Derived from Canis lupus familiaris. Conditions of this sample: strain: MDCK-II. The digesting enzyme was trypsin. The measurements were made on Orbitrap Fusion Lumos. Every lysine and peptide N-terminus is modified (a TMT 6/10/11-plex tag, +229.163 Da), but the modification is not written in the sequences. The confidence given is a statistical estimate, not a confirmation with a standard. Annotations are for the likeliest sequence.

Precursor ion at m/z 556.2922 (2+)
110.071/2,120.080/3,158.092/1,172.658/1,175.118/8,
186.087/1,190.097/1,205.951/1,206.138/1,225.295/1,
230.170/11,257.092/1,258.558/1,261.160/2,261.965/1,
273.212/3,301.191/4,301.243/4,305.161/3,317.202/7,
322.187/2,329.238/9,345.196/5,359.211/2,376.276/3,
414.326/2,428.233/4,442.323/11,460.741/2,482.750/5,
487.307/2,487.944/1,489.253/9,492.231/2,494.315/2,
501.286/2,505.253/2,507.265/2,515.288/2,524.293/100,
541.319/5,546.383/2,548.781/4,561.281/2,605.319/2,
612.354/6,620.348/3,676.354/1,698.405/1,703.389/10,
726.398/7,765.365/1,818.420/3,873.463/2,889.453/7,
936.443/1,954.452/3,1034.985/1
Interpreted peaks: 175.118 = y1; 322.187 = y2; 507.265 = y4; 620.348 = y5; 345.196 = b1; 492.231 = b2; 605.319 = b3; 676.354 = b4; 158.092 = y1-NH3; 305.161 = y2-NH3; 489.253 = y4-H2O; 703.389 = y6-CH4SO; 428.233 = b2-CH4SO; 541.319 = b3-CH4SO; 612.354 = b4-CH4SO; 726.398 = b5-CH4SO; 873.463 = b6-CH4SO; 317.202 = a1; 524.293 = p-CH4SO^2; 120.080 = imm(F); 230.170 = cleaved tag
Top candidate: DM[+15.9949]LANFR - 0.90
Modified residues: oxidation on M2
Matched intensity: 67%
Bonds covered: 6 of 6
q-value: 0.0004